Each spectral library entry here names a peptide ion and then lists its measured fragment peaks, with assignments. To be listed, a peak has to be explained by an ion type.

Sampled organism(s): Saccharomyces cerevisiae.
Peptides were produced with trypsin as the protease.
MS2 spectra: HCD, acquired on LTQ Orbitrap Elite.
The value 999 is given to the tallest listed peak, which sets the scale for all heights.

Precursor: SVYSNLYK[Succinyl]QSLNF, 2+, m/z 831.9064
120.082:367 (immonium F),
136.076:524 (immonium Y),
159.113:245 (a2),
166.087:164 (y1),
187.109:496 (b2),
228.136:166 (int NL),
263.104:507 (y2-NH3),
280.130:999 (y2),
315.167:283 (int SNL),
357.177:259 (int K[Succinyl]Q),
393.220:205 (y3),
520.244:151 (int YK[Succinyl]Q),
533.245:266 (b5-H2O),
608.308:422 (y5),
646.322:388 (b6-H2O),
664.324:543 (b6),
809.384:153 (b7-H2O),
810.380:361 (b7-NH3),
836.431:382 (y6),
1037.499:251 (b8-H2O),
1253.585:230 (b10-NH3)
Confidence: fairly high